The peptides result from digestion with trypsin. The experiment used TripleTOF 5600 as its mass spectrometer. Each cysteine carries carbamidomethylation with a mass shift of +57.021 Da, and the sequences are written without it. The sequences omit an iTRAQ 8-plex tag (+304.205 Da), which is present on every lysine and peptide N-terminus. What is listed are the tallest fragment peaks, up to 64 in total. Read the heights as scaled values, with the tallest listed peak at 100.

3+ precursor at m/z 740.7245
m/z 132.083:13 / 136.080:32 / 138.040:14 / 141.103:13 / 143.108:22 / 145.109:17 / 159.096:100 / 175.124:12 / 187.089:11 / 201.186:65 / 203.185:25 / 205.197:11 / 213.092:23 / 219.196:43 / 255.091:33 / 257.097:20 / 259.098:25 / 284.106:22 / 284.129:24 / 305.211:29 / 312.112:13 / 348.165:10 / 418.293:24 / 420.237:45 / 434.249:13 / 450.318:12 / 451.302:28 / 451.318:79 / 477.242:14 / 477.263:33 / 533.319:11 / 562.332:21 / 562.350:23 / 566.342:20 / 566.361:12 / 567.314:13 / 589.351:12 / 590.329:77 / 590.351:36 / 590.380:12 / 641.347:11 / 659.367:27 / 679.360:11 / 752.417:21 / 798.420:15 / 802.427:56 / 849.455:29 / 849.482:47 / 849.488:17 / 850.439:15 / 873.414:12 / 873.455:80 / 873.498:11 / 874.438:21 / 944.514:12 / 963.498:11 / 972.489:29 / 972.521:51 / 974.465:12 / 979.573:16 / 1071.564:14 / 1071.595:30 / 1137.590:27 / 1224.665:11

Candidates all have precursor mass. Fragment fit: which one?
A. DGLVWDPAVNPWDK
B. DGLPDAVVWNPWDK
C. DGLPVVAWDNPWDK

Answer: B
Count the b and y ions that match: 8 for A, 11 for B and 7 for C.

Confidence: very high, 99%
Interpreted peaks: 451.32 (y1), 566.34 (y2), 752.42 (y3), 849.48 (y4), 420.24 (b1), 477.26 (b2), 590.35 (b3), 802.43 (b5), 873.46 (b6), 972.52 (b7), 1071.60 (b8), 562.35 (a3), 305.21 (whole tag)